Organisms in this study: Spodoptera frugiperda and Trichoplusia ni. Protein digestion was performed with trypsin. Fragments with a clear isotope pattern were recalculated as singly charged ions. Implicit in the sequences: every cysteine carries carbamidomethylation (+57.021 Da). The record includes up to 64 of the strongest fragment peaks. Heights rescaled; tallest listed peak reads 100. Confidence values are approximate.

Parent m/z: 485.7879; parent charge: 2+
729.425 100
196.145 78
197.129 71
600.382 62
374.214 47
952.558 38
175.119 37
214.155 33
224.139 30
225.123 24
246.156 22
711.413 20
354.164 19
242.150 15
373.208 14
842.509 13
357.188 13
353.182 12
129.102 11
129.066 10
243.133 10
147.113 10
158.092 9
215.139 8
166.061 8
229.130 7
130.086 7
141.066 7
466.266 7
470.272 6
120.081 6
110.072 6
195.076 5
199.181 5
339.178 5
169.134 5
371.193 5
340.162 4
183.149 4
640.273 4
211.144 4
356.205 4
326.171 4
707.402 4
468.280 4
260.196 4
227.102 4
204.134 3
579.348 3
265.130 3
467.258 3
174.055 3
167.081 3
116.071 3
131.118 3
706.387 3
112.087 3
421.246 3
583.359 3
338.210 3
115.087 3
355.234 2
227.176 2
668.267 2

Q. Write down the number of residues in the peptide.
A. 8 residues in total.

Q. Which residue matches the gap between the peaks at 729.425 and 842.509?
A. Measured gap 113.084 versus residue mass 113.084: a match to leucine or isoleucine (L/I).

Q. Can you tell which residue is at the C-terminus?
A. R (arginine).

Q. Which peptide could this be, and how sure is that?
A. QLELLQAR (secure)

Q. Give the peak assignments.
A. 175.119 = y(1); 246.156 = y(2); 374.214 = y(3); 600.382 = y(5); 729.425 = y(6); 842.509 = y(7); 242.150 = b(2); 371.193 = b(3); 158.092 = y(1)-NH3; 229.130 = y(2)-NH3; 356.205 = y(3)-H2O; 357.188 = y(3)-NH3; 470.272 = y(4)-NH3; 583.359 = y(5)-NH3; 711.413 = y(6)-H2O; 224.139 = b(2)-H2O; 225.123 = b(2)-NH3; 353.182 = b(3)-H2O; 354.164 = b(3)-NH3; 466.266 = b(4)-H2O; 579.348 = b(5)-H2O; 707.402 = b(6)-H2O; 214.155 = a(2); 199.181 = internal LL-CO; 215.139 = internal LE-CO; 227.176 = internal LL; 243.133 = internal LE; 355.234 = internal LLQ; 112.087 = immonium R-NH3